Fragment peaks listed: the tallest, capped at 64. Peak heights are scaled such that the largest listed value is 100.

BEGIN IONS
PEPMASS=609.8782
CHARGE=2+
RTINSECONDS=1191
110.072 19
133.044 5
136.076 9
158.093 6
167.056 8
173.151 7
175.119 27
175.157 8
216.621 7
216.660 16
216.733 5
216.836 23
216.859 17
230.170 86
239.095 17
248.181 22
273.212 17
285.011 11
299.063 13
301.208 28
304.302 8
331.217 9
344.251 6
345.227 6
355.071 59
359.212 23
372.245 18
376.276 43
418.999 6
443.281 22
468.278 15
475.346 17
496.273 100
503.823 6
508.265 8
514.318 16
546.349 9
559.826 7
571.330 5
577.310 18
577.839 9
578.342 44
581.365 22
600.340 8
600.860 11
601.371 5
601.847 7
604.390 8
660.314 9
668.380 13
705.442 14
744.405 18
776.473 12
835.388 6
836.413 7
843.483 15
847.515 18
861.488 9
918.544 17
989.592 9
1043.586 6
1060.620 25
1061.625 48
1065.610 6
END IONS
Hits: {"(tmt)-AAAATEVK(tmt)": "99%"}
Modifications: a TMT 6/10/11-plex tag on the N-terminus and a TMT 6/10/11-plex tag on K8 | Formula: C48[13C]8H97N11[15N]2O16 | Precursor mass error: +2.7 ppm | Species: Rattus norvegicus | Specificity: one end was not made by the enzyme | Order not shown by the fragments: none
Annotation:
376.276 → y1 +K(tmt)
475.346 → y2 +V
604.390 → y3 +E
705.442 → y4 +T
776.473 → y5 +A
847.515 → y6 +A
918.544 → y7 +A
301.208 → b1 +(tmt)-A
372.245 → b2 +A
443.281 → b3 +A
514.318 → b4 +A
744.405 → b6 +TE
843.483 → b7 +V
273.212 → a1
344.251 → a2
601.371 → p-NH3 2+
230.170 → whole tag

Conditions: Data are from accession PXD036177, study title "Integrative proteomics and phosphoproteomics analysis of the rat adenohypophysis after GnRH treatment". Sample from Rattus norvegicus. Sample conditions: material: adenohypophysis; multiplexed conditions: negative control and GnRH (gonadorelin) treated. Protease: trypsin. MS2 spectra: HCD, acquired on Q Exactive HF.